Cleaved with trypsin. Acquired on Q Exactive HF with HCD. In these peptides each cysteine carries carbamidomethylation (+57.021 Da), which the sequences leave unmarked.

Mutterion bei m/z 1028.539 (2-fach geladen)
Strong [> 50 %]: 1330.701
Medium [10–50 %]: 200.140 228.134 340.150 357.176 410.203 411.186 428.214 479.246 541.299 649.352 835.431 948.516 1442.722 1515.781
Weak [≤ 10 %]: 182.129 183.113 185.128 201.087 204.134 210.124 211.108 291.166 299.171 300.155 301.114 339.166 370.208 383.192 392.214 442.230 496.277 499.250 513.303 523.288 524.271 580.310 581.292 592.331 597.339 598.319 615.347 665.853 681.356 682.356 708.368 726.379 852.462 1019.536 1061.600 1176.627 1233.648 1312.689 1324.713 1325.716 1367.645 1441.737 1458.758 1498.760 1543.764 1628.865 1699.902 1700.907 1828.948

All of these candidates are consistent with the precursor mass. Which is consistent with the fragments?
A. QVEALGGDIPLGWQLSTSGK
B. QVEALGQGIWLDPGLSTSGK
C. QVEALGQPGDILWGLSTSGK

It is C, QVEALGQPGDILWGLSTSGK.

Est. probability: 0.99
Marked peaks: y(2) 204.13; y(3) 291.17; y(4) 392.21; y(5) 479.25; y(6) 592.33; y(7) 649.35; y(8) 835.43; y(9) 948.52; y(10) 1061.60; y(11) 1176.63; y(12) 1233.65; y(13) 1330.70; y(13) 2+ 665.85; y(14) 1458.76; y(15) 1515.78; y(16) 1628.87; y(17) 1699.90; y(18) 1828.95; b(2) 228.13; b(3) 357.18; b(4) 428.21; b(5) 541.30; b(6) 598.32; b(7) 726.38; y(13)-H2O 1312.69; y(14)-NH3 1441.74; y(15)-NH3 1498.76; b(2)-H2O 210.12; b(2)-NH3 211.11; b(3)-H2O 339.17; b(3)-NH3 340.15; b(4)-H2O 410.20; b(4)-NH3 411.19; b(5)-H2O 523.29; b(5)-NH3 524.27; b(6)-H2O 580.31; b(6)-NH3 581.29; b(7)-H2O 708.37; a(2) 200.14; a(5) 513.30; precursor-H2O 2+ 1019.54; int. AL 185.13; int. EA 201.09; int. LGQ 299.17; int. VEA 300.16; int. ALGQ 370.21; int. PGDI 383.19; int. PGDIL 496.28; int. PGDILW 682.36; y(17) M+1 1700.91